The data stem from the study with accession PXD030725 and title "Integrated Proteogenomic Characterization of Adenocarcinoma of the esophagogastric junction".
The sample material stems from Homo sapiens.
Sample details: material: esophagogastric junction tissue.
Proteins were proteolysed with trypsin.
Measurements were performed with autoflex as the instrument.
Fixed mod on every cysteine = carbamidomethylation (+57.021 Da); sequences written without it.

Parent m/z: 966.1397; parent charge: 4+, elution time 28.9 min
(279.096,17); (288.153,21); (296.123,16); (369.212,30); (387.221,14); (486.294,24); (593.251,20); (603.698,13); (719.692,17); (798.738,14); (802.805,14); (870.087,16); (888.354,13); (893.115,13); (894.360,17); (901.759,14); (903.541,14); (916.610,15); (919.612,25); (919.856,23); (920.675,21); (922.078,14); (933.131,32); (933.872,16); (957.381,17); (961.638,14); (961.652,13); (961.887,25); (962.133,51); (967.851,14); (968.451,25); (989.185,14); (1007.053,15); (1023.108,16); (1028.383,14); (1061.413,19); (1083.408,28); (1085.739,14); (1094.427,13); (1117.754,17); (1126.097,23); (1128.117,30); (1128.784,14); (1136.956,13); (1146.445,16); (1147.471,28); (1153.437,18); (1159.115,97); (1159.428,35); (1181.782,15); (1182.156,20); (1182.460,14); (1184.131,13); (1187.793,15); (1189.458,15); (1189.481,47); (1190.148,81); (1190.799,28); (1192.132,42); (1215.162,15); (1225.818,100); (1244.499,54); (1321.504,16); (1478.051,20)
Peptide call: SVTVVEDDEDEDGDDLLHHHHGSHCSSSGDPAEYN (possible)
Peak labels: 296.123 is y2 | 593.251 is y5 | 802.805 is y15++ | 1126.097 is y30+++ | 1159.115 is y31+++ | 1192.132 is y32+++ | 1225.818 is y33+++ | 919.612 is y33++++ | 288.153 is b3 | 387.221 is b4 | 486.294 is b5 | 1146.445 is b32+++ | 1189.481 is b33+++ | 279.096 is y2-NH3 | 369.212 is b4-H2O | 961.638 is prec-H2O++++ | 961.887 is prec-NH3++++ | 919.856 is y33++++ iso1 | 962.133 is prec-NH3++++ iso1